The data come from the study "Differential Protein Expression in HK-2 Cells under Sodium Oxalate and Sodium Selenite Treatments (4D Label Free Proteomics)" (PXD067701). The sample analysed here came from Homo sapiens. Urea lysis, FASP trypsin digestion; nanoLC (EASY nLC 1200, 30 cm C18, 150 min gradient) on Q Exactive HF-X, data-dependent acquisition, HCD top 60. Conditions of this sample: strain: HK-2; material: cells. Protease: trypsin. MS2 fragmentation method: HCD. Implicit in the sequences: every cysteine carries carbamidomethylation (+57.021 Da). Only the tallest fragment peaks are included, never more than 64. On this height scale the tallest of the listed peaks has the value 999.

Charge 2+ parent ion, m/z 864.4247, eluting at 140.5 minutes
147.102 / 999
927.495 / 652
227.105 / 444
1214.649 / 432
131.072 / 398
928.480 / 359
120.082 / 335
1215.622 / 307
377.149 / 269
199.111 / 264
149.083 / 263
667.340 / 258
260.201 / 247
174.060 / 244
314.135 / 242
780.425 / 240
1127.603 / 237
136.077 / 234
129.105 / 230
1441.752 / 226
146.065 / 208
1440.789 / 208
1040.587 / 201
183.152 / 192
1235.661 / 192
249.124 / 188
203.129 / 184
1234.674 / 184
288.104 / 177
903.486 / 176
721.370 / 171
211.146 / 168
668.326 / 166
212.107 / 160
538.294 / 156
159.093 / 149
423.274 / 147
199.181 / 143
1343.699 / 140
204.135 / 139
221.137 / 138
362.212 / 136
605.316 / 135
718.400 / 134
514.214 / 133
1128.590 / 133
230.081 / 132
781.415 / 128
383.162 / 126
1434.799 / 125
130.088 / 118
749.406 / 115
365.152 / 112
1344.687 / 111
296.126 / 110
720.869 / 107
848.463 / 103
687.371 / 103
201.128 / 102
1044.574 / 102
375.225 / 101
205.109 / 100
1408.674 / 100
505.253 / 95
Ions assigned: 927.50 -> y7, 1214.65 -> y10, 120.08 -> Imm-F, 667.34 -> y5, 260.20 -> y2, 174.06 -> b1, 780.43 -> y6, 1127.60 -> y9, 136.08 -> Imm-Y, 129.11 -> y1-H2O, 146.07 -> a1, 1040.59 -> y8, 288.10 -> b2, 721.37 -> y12 2+ iso1, 538.29 -> y4, 423.27 -> y3, 1343.70 -> y11, 130.09 -> y1-NH3, 720.87 -> y12 2+
Likeliest peptide: [+42.0106]-MNPESSIFIEDYLK [confident, 99%]
Calculated mass: 1726.8124 Da
Backbone bonds with an ion: 12 of 13
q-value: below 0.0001
Protein: Apolipoprotein L2 (APOL2, Q9BQE5)
Position in protein: 1-14
Protein's organism: Homo sapiens
Measured neutral mass: 1726.835 Da